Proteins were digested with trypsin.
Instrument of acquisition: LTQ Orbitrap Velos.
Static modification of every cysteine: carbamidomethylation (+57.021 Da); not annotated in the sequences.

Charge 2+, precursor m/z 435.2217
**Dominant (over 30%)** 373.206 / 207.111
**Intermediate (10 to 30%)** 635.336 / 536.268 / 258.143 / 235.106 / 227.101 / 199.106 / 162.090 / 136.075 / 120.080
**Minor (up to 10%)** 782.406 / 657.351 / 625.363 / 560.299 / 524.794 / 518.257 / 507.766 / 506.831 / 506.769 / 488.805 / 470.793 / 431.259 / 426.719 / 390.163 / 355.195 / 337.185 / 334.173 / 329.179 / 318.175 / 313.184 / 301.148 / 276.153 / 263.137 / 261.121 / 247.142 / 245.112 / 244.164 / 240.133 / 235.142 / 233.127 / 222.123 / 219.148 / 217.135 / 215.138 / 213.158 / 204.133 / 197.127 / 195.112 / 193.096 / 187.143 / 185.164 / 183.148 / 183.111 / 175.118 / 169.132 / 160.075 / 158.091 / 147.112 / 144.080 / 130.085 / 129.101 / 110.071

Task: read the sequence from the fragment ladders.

Taking the precursor at m/z 435.2217 with its charge of 2+, we get a neutral mass of 868.429 Da.

Reading from the C-terminal end, the y series starts at water plus a proton (19.018):
y1 147.112: +128.094 = K
y2 276.153: +129.041 = E
y3 373.206: +97.053 = P
y4 536.268: +163.062 = Y
y5 635.336: +99.068 = V
y6 782.406: +147.070 = F
Subtracting the last y ion from MH+: 87.03 = S

The b ions, taken from the N-terminus, build up from a proton (1.007):
b2 235.106: +234.099 = a gap that could be A + Y, or F + S, or H + P
b3 334.173: +99.067 = V

SFVYPEK, calculated mass 868.433 Da, is the peptide that was matched.

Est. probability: 0.99
Assigned peaks: 120.080 [imm. F], 129.101 [y1-18], 130.085 [y1-17], 136.075 [imm. Y], 147.112 [y1], 199.106 [internal PE-28], 207.111 [a2], 219.148 [internal FV-28], 227.101 [internal PE], 233.127 [internal YP-28], 235.106 [b2], 235.142 [internal VY-28], 247.142 [internal FV], 258.143 [y2-18], 261.121 [internal YP], 263.137 [internal VY], 276.153 [y2], 318.175 [y5^2], 334.173 [b3], 355.195 [y3-18], 373.206 [y3], 390.163 [internal YPE], 518.257 [y4-18], 536.268 [y4], 635.336 [y5], 782.406 [y6]